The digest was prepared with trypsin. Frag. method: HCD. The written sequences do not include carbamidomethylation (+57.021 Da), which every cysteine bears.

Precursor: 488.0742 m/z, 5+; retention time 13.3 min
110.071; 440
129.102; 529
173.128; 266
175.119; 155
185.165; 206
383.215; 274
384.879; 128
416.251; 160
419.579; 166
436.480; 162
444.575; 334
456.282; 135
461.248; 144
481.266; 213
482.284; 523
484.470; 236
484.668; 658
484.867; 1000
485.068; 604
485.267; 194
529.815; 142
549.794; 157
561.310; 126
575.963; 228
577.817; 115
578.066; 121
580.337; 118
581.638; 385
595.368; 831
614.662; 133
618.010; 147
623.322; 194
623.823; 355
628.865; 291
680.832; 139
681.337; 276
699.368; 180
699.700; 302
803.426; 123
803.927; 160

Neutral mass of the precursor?
2435.335 Da; that is (m/z − 1.00728) times 5.

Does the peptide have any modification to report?
No, there is none to report.

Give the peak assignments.
m/z 175.119: y(1)
m/z 383.215: y(3)
m/z 482.284: y(4)
m/z 595.368: y(5)
m/z 416.251: y(7)++
m/z 529.815: y(9)++
m/z 580.337: y(10)++
m/z 628.865: y(11)++
m/z 419.579: y(11)+++
m/z 561.310: y(14)+++
m/z 618.010: y(16)+++
m/z 699.368: y(18)+++
m/z 456.282: b(4)
m/z 803.426: b(14)++
m/z 581.638: b(15)+++
m/z 614.662: b(16)+++
m/z 484.470: parent-H2O^5
m/z 484.668: parent-NH3^5
m/z 110.071: H immonium
m/z 484.867: parent-NH3^5 M+1
m/z 485.068: parent-NH3^5 M+2
m/z 485.267: parent-NH3^5 M+3
m/z 699.700: y(18)+++ M+1
m/z 803.927: b(14)++ M+1

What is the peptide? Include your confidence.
{"KIVDEAVKHCPTVQHVLVAHR": "99%"}

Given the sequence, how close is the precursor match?
Theory gives m/z 488.0717; the error is then +5.2 ppm.

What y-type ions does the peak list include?
y1, y3, y4, y5, y7, y9, y10, y11, y14, y16 and y18.

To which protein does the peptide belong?
Acetyl-coenzyme A synthetase 2-like, mitochondrial (ACSS1, Q9NUB1), residues 233 to 253.